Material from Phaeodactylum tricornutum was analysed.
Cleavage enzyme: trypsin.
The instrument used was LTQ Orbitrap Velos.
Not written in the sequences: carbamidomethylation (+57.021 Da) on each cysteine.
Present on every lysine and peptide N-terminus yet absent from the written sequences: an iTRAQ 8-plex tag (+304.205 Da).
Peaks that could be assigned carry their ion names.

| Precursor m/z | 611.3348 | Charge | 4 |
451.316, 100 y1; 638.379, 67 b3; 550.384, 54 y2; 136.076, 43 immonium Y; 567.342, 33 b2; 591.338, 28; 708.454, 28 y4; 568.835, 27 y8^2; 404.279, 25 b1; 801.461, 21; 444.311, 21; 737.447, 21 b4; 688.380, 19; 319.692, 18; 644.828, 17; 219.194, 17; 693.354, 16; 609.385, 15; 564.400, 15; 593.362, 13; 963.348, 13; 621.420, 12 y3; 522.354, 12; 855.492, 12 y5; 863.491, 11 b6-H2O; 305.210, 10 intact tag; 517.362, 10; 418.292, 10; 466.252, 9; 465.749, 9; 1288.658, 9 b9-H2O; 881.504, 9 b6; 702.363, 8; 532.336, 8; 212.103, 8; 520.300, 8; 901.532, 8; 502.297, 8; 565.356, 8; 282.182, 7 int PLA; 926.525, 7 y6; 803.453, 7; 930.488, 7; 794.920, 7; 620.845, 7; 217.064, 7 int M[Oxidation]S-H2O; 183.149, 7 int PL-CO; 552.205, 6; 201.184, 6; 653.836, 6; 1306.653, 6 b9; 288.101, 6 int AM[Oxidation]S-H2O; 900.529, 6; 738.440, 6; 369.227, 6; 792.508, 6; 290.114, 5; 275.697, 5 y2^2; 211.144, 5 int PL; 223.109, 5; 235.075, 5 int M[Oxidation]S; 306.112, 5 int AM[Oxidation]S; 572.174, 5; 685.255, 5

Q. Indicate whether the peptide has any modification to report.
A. Yes. What should be reported: oxidation on M13.

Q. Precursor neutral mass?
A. In daltons, 2441.310, from (m/z − 1.00728) × 4.

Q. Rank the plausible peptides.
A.
* VYAVGSYFDPLAM[Oxidation]SAVK [99%]